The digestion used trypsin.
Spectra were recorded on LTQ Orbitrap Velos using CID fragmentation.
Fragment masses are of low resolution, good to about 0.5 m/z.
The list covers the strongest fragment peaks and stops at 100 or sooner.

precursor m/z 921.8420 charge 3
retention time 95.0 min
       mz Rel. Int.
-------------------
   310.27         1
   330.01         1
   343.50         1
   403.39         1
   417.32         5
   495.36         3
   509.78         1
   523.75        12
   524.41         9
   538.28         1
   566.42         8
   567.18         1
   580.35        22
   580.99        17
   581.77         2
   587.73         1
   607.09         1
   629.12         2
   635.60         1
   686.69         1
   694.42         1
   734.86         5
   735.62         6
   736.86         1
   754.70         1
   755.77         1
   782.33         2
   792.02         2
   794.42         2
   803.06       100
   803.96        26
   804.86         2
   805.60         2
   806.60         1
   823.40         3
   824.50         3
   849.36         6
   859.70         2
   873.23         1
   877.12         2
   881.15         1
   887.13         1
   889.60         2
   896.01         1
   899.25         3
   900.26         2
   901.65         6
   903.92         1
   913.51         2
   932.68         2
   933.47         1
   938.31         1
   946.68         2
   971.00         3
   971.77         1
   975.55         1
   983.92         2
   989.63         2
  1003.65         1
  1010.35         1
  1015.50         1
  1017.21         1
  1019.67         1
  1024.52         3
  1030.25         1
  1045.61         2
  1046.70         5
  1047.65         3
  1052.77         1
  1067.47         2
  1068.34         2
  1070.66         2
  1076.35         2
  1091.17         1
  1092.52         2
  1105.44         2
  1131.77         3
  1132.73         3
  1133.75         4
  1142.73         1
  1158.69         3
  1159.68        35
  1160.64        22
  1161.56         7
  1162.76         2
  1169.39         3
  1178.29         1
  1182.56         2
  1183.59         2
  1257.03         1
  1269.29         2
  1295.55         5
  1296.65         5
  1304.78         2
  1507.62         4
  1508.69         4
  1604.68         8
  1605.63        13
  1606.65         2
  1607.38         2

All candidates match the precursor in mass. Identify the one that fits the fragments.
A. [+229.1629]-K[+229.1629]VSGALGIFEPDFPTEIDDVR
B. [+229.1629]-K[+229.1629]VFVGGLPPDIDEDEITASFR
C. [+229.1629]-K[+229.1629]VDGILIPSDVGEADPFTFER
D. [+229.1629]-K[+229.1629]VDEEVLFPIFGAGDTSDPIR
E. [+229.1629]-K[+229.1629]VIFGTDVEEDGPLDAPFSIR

Best fit: B
Counting the matched b and y ions gives 6 for A, 32 for B, 6 for C, 8 for D and 11 for E.

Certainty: 0.99
Assignments: 823.40 is y7, 1067.47 is y9, 1295.55 is y11, 1507.62 is y13, 1604.68 is y14, 803.06 is y14^2, 417.32 is b3^2, 989.63 is b5, 495.36 is b5^2, 1046.70 is b6, 523.75 is b6^2, 1159.68 is b7, 580.35 is b7^2, 734.86 is b10^2, 913.51 is b13^2, 971.00 is b14^2, 1092.52 is b16^2, 1133.75 is b17-H2O^2, 1047.65 is b6+i, 1160.64 is b7+i, 1296.65 is y11+i, 1508.69 is y13+i